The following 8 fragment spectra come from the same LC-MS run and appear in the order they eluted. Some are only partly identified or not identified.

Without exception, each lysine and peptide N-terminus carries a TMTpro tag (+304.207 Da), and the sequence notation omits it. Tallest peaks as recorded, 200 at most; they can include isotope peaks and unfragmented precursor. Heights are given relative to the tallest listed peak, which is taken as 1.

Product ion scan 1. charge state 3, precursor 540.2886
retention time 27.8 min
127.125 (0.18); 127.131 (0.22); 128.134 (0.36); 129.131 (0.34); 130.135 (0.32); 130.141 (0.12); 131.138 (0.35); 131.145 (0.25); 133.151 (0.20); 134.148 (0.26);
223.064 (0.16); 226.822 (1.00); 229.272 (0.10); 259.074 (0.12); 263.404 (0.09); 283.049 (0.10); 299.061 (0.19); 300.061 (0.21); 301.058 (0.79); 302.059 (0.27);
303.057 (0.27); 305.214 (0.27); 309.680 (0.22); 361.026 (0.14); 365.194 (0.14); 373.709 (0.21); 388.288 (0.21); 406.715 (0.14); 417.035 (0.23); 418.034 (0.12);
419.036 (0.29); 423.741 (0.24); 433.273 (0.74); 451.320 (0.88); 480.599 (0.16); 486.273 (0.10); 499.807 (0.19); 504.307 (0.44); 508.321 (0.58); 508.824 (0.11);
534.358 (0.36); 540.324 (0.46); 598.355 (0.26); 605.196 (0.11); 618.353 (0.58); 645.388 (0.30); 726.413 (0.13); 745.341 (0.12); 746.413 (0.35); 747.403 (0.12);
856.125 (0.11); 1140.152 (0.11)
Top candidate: QANQM(ox)QM(ox)K [confident]
Mods: oxidation on M5 and oxidation on M7 | Theoretical neutral mass: 1617.8464 Da | Share of listed intensity explained: 46% | Species: Bdellovibrio bacteriovorus | Measured neutral mass: 1617.844 Da
Fragment assignments: y1 +K 451.320, y2 +M(ox) 598.355, y3 +Q 726.413, b1 +Q 433.273, b2 +A 504.307, b3 +N 618.353, b4 +Q 746.413, y2-64 534.358, cleaved tag 305.214, reporter ion 127.125, reporter ion 127.131, reporter ion 128.134, reporter ion 129.131, reporter ion 130.135, reporter ion 130.141, reporter ion 131.138, reporter ion 131.145, reporter ion 133.151, reporter ion 134.148

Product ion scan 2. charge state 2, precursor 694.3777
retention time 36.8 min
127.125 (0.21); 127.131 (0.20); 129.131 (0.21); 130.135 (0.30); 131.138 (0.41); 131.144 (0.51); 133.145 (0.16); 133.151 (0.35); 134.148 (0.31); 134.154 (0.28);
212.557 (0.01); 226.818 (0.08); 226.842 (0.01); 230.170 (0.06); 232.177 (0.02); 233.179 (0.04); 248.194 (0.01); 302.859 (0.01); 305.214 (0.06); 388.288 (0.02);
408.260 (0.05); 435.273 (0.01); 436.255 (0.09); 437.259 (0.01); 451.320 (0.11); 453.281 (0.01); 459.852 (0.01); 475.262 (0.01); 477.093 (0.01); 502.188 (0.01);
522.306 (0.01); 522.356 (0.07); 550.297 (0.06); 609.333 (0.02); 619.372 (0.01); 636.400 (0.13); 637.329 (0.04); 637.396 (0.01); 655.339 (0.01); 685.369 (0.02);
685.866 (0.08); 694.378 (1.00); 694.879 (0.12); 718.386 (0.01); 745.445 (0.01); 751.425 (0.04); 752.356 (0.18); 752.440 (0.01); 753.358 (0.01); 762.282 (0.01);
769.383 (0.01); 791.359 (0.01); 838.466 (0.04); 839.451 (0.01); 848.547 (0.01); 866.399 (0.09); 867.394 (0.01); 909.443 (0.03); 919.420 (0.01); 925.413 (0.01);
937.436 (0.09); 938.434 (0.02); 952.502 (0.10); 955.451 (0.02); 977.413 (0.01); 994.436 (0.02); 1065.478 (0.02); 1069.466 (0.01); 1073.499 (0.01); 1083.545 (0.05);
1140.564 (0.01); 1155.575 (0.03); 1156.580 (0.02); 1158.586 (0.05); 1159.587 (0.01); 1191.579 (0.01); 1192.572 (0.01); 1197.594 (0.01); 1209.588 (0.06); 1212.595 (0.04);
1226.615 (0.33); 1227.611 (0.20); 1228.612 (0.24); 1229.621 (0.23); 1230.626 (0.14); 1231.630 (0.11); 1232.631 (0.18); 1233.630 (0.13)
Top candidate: MNSDNAK [confident]
Mods: only the fixed ones | Theoretical neutral mass: 1386.7422 Da | Share of listed intensity explained: 70% | Measured neutral mass: 1386.741 Da
Fragment assignments: y1 +K 451.320, y2 +A 522.356, y3 +N 636.400, y4 +D 751.425, y5 +S 838.466, y6 +N 952.502, b1 +M 436.255, b2 +N 550.297, b3 +S 637.329, b4 +D 752.356, b5 +N 866.399, b6 +A 937.436, y3-17 619.372, b6-18 919.420, a1 408.260, a2 522.306, a3 609.333, a6 909.443, precursor-18^2 685.369, precursor-17^2 685.866, precursor^2 694.378, cleaved tag 305.214, reporter ion 127.125, reporter ion 127.131, reporter ion 129.131, reporter ion 130.135, reporter ion 131.138, reporter ion 131.144, reporter ion 133.145, reporter ion 133.151, reporter ion 134.148, reporter ion 134.154, b1 13C 437.259, precursor^2 13C 694.879, b4 13C 753.358, b6 13C 938.434

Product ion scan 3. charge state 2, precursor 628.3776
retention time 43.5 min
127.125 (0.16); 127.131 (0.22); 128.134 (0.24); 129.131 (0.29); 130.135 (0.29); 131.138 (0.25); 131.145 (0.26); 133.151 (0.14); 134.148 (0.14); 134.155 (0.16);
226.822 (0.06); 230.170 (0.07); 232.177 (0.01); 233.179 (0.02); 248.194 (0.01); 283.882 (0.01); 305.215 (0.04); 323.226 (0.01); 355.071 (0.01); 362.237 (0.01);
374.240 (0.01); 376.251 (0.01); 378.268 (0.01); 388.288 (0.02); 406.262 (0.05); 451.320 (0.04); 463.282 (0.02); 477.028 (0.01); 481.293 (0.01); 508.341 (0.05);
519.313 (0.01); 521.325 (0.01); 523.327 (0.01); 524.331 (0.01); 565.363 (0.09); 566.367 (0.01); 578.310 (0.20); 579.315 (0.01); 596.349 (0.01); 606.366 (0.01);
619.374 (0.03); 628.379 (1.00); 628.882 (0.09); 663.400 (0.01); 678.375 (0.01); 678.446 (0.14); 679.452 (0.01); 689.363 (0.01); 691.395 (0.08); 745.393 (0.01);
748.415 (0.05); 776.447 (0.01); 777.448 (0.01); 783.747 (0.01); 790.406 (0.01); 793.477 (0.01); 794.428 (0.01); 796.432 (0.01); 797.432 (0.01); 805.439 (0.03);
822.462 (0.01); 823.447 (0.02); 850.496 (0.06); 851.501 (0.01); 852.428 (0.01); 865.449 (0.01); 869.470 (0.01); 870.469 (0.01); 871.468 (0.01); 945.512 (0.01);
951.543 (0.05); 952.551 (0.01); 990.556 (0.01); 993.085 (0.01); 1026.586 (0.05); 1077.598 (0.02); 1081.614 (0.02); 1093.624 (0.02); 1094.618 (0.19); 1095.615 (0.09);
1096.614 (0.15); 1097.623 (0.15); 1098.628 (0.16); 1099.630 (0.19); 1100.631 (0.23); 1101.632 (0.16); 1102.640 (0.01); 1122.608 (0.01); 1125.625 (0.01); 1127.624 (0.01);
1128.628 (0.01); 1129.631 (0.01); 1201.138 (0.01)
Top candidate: TGDLGGK [confident]
Mods: only the fixed ones | Theoretical neutral mass: 1254.7429 Da | Share of listed intensity explained: 69% | Species: Bdellovibrio bacteriovorus | Measured neutral mass: 1254.741 Da
Fragment assignments: y1 +K 451.320, y2 +G 508.341, y3 +G 565.363, y4 +L 678.446, y5 +D 793.477, y6 +G 850.496, b1 +T 406.262, b2 +G 463.282, b3 +D 578.310, b4 +L 691.395, b5 +G 748.415, b6 +G 805.439, y5-17 776.447, a1 378.268, a4 663.400, a6 777.448, precursor-18^2 619.374, precursor^2 628.379, cleaved tag 305.215, reporter ion 127.125, reporter ion 127.131, reporter ion 128.134, reporter ion 129.131, reporter ion 130.135, reporter ion 131.138, reporter ion 131.145, reporter ion 133.151, reporter ion 134.148, reporter ion 134.155, y3 13C 566.367, b3 13C 579.315, precursor^2 13C 628.882, y4 13C 679.452, y6 13C 851.501

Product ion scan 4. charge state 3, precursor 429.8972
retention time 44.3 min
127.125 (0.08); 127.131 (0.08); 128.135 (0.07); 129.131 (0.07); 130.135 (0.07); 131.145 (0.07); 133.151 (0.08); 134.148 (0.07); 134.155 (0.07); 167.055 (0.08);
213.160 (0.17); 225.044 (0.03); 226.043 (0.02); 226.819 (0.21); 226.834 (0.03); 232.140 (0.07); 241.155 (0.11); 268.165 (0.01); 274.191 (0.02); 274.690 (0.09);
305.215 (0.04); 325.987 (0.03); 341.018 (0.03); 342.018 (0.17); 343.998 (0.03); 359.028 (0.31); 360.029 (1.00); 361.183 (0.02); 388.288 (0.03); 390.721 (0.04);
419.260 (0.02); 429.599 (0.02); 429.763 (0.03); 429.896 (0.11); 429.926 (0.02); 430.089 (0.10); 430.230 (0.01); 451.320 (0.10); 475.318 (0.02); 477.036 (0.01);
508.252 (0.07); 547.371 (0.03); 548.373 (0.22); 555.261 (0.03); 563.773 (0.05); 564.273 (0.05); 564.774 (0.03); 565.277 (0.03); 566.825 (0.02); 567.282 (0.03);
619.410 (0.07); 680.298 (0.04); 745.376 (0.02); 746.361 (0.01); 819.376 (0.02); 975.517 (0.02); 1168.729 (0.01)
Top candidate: FRGDFEGR [probable]
Mods: only the fixed ones | Theoretical neutral mass: 1286.6692 Da | Share of listed intensity explained: 24% | Species: Bdellovibrio bacteriovorus | Measured neutral mass: 1286.670 Da
Fragment assignments: y2 +GR 232.140, y3 +E 361.183, y4 +F 508.252, y6 +GD 680.298, b4^2 390.721, y7-17 819.376, precursor^3 429.896, cleaved tag 305.215, reporter ion 127.125, reporter ion 127.131, reporter ion 128.135, reporter ion 129.131, reporter ion 130.135, reporter ion 131.145, reporter ion 133.151, reporter ion 134.148, reporter ion 134.155, precursor^3 13C 430.230

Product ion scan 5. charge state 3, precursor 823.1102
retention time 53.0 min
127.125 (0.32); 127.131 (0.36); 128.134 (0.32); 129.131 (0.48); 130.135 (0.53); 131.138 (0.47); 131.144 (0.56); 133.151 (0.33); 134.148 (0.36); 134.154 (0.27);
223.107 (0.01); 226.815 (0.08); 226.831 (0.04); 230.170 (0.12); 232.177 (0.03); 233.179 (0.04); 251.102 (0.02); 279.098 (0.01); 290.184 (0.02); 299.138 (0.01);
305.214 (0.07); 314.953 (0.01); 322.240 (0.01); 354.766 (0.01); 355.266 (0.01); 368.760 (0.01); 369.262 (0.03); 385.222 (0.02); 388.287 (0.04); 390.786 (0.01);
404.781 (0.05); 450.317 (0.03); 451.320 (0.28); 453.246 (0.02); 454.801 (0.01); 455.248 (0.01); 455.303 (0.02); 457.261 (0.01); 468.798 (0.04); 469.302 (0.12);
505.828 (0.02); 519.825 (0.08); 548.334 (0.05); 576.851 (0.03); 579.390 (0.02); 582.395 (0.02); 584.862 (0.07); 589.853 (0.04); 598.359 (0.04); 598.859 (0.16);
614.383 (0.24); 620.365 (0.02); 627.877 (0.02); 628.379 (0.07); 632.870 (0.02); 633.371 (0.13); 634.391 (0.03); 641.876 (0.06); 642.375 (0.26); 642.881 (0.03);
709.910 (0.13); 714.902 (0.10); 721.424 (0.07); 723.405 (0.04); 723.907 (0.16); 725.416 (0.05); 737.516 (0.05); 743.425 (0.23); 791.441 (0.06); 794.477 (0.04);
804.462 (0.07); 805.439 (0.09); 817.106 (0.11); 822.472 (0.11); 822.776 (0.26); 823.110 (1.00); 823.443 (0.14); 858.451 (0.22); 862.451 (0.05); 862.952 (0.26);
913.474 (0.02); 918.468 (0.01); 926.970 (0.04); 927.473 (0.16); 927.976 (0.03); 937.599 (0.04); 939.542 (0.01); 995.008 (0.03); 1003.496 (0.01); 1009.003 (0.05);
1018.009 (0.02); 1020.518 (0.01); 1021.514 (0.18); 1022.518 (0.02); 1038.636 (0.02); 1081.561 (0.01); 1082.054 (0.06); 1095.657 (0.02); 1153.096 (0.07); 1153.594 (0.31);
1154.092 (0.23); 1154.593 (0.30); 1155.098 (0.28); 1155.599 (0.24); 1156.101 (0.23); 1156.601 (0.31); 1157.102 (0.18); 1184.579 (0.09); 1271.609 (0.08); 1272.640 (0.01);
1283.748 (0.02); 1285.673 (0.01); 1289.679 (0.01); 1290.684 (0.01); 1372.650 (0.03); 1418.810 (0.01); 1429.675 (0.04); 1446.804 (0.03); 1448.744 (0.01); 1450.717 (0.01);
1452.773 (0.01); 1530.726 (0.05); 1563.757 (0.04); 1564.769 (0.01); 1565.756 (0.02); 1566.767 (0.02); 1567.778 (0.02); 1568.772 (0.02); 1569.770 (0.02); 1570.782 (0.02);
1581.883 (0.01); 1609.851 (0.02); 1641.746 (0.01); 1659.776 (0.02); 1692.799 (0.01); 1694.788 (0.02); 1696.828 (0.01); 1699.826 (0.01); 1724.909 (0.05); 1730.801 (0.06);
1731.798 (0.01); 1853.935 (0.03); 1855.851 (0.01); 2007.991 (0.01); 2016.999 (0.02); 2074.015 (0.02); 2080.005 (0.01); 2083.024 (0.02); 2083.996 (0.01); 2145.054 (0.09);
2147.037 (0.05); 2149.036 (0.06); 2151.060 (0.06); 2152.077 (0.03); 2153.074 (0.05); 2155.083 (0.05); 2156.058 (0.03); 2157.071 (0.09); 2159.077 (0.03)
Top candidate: KAETGTSYYDEYK [confident]
Mods: only the fixed ones | Theoretical neutral mass: 2466.3100 Da | Share of listed intensity explained: 64% | Species: Bdellovibrio bacteriovorus | Measured neutral mass: 2466.309 Da
Fragment assignments: y1 +K 451.320, y2 +Y 614.383, y3 +E 743.425, y4 +D 858.451, y5 +Y 1021.514, y6 +Y 1184.579, y7 +S 1271.609, y8 +T 1372.650, y9 +G 1429.675, y10 +T 1530.726, y11 +E 1659.776, y12 +A 1730.801, b1 +K 737.516, b1^2 369.262, b2^2 +A 404.781, b3 +E 937.599, b3^2 469.302, b4 +T 1038.636, b4^2 519.825, b5 +G 1095.657, b5^2 548.334, b6^2 +T 598.859, b7 +S 1283.748, b7^2 642.375, b8 +Y 1446.804, b8^2 723.907, b9^2 +Y 805.439, b10 +D 1724.909, b10^2 862.952, b11 +E 1853.935, b11^2 927.473, b12 +Y 2016.999, b12^2 1009.003, y3-18 725.416, y5-18 1003.496, y11-18 1641.746, b6-18^2 589.853, b7-18^2 633.371, b8-18^2 714.902, b11-18^2 918.468, a8 1418.810, precursor-18^3 817.106, precursor^3 823.110, internal-SY-28 223.107, internal-SY 251.102, internal-YD 279.098, cleaved tag 305.214, reporter ion 127.125, reporter ion 127.131, reporter ion 128.134, reporter ion 129.131, reporter ion 130.135, reporter ion 131.138, reporter ion 131.144, reporter ion 133.151, reporter ion 134.148, reporter ion 134.154, b7^2 13C 642.881, precursor^3 13C 823.443, b11^2 13C 927.976, y5 13C 1022.518, y12 13C 1731.798

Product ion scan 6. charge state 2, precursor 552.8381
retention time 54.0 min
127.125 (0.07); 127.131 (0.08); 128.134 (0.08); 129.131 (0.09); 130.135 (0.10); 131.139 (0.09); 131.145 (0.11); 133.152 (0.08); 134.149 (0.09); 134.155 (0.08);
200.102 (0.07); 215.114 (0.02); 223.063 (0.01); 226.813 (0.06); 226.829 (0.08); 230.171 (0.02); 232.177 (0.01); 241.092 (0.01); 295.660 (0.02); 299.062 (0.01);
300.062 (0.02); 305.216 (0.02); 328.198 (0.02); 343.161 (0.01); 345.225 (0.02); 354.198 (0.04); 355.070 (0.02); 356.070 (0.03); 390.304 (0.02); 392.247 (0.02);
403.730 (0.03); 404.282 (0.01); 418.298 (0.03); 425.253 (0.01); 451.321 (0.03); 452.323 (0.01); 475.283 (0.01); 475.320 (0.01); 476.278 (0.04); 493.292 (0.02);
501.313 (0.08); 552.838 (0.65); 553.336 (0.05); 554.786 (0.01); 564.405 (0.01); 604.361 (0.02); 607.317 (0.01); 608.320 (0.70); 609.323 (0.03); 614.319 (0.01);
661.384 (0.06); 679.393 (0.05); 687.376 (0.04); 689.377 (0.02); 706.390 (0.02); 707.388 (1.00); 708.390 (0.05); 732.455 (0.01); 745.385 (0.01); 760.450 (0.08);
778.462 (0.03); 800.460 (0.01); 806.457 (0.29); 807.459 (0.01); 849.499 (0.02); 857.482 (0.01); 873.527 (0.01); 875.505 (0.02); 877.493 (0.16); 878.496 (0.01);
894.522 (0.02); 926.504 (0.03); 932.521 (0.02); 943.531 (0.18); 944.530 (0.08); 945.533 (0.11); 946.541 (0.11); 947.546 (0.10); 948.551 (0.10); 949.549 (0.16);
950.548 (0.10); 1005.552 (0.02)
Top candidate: IGEGVIGR [probable]
Mods: only the fixed ones | Theoretical neutral mass: 1103.6623 Da | Share of listed intensity explained: 33% | Species: Bdellovibrio bacteriovorus | Measured neutral mass: 1103.662 Da
Fragment assignments: y3 +IGR 345.225, y5 +GV 501.313, y7 +GE 687.376, b1 +I 418.298, b2 +G 475.320, b3 +E 604.361, b4 +G 661.384, b5 +V 760.450, b6 +I 873.527, y2-17 215.114, y3-17 328.198, a1 390.304, a5 732.455, precursor^2 552.838, cleaved tag 305.216, reporter ion 127.125, reporter ion 127.131, reporter ion 128.134, reporter ion 129.131, reporter ion 130.135, reporter ion 131.139, reporter ion 131.145, reporter ion 133.152, reporter ion 134.149, reporter ion 134.155, precursor^2 13C 553.336

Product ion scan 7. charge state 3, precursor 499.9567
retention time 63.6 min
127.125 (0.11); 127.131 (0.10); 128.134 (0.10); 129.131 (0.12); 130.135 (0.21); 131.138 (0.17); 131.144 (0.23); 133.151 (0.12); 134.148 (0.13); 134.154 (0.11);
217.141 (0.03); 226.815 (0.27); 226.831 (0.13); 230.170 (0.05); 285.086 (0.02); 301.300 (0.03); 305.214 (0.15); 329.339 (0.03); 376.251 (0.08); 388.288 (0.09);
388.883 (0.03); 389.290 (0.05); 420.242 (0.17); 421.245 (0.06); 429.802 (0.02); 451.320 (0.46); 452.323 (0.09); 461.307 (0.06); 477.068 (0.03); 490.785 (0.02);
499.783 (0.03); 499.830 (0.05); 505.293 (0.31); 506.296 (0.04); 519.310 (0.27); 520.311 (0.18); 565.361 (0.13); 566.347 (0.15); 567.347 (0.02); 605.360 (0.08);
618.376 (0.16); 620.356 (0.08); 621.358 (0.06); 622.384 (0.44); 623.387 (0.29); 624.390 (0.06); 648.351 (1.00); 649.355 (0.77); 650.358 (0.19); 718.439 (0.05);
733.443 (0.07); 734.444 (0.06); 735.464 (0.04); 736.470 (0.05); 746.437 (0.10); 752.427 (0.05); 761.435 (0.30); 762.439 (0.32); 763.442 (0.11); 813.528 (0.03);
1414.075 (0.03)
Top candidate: AELQWDK [probable]; alternatively AEIQWDK [unlikely]
Mass alone cannot separate the I and L versions.
Mods: only the fixed ones | Theoretical neutral mass: 1496.8484 Da | Share of listed intensity explained: 35% | Species: Bdellovibrio bacteriovorus | Measured neutral mass: 1496.848 Da
Fragment assignments, taking the likeliest candidate: y1 +K 451.320, y2 +D 566.347, y3 +W 752.427, b1 +A 376.251, b2 +E 505.293, b3 +L 618.376, b4 +Q 746.437, a4 718.439, cleaved tag 305.214, reporter ion 127.125, reporter ion 127.131, reporter ion 128.134, reporter ion 129.131, reporter ion 130.135, reporter ion 131.138, reporter ion 131.144, reporter ion 133.151, reporter ion 134.148, reporter ion 134.154, y1 13C 452.323, b2 13C 506.296, y2 13C 567.347

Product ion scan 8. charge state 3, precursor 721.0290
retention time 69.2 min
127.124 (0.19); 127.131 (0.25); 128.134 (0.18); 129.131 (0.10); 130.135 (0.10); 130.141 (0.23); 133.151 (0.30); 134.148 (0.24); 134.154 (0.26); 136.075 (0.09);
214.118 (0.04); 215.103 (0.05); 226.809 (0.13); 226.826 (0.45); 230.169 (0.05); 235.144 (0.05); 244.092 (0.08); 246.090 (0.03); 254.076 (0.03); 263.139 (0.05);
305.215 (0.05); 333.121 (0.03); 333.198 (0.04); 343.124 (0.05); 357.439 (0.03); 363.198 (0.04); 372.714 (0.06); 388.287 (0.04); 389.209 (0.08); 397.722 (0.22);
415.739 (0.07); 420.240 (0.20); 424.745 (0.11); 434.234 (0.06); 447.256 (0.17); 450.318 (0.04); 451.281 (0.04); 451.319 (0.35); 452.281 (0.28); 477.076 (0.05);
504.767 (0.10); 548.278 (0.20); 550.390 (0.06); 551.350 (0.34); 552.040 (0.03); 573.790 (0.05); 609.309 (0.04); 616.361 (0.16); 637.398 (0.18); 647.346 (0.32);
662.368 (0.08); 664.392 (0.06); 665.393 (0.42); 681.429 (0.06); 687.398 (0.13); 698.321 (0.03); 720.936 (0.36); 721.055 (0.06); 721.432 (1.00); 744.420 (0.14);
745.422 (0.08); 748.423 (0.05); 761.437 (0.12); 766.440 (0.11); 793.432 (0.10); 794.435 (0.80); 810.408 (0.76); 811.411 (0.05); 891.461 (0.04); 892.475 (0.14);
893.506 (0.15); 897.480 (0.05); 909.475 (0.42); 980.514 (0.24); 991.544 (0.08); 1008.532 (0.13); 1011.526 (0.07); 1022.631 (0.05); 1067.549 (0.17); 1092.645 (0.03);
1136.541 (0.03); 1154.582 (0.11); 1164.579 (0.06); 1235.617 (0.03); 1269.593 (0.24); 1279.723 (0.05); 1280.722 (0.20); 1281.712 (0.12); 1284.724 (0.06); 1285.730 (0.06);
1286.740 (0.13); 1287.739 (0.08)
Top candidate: DPVAGM(ox)QMNMEWK [likely]; alternatively DPVAGMQM(ox)NMEWK [unlikely]
These differ only in where the modification sits.
Species: Bdellovibrio bacteriovorus | Measured neutral mass: 2160.065 Da
Fragment assignments, taking the likeliest candidate: y1 +K 451.319, y2 +W 637.398, y3 +E 766.440, y4 +M 897.480, y5 +N 1011.526, b1 +D 420.240, b3 +PV 616.361, b4 +A 687.398, b5 +G 744.420, b6 +M(ox) 891.461, y3-18 748.423, cleaved tag 305.215, reporter ion 127.124, reporter ion 127.131, reporter ion 128.134, reporter ion 129.131, reporter ion 130.135, reporter ion 130.141, reporter ion 133.151, reporter ion 134.148, reporter ion 134.154, b5 13C 745.422
Apparently also in the isolation window: FVNEVDSSAVYVNASTR [z=3] - y3 363.198, y4 434.234, y5 548.278, b2 551.350, y6 647.346, b3 665.393, b4 794.435, y7 810.408, b5 893.506, y8 909.475, y9 980.514, b6 1008.532, y10 1067.549, y11 1154.582

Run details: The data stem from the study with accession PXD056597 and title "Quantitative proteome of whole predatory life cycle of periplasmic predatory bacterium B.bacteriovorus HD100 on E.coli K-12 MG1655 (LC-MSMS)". Sample organism: Bdellovibrio bacteriovorus HD100. Sample details: strain: HD100 and K-12 MG1655; material: cell pellet; genotype: wild type; medium: Ca/HEPES buffer. Digestion protease: trypsin. Instrument = Orbitrap Fusion Lumos.